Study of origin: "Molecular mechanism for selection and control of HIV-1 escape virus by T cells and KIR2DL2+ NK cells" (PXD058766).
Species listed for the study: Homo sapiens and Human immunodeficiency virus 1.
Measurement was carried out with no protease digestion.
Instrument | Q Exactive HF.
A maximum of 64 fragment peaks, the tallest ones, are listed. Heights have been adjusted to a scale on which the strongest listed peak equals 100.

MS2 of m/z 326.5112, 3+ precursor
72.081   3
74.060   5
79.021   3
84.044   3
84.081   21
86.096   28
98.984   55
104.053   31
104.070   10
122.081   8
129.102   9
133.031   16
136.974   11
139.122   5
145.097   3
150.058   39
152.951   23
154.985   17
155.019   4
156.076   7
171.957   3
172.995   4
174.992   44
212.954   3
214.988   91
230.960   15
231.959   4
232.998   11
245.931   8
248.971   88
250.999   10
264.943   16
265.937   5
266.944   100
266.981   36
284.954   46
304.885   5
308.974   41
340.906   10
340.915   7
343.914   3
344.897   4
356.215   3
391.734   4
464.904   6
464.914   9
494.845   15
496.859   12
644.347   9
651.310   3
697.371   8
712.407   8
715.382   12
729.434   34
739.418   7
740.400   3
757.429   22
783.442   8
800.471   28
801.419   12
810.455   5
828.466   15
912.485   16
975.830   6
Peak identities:
y1 150.058
b6 644.347
b7 757.429
b8 828.466
b7-H2O 739.418
b7-NH3 740.400
b8-H2O 810.455
a7 729.434
a8 800.471
immonium Q-NH3 84.044
immonium K-NH3 84.081
immonium L/I 86.096
immonium M 104.053
ID: KSRQGSLAM - 90%
Chemical formula: C39H72N14O13S; Theoretical neutral mass: 976.5124 Da; Precursor error: -0.6 ppm; Cleavages seen: 3 of 8; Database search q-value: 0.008; Protein: Leukosialin (SPN, P16150); Taxon: Homo sapiens; Neutral mass: 976.512 Da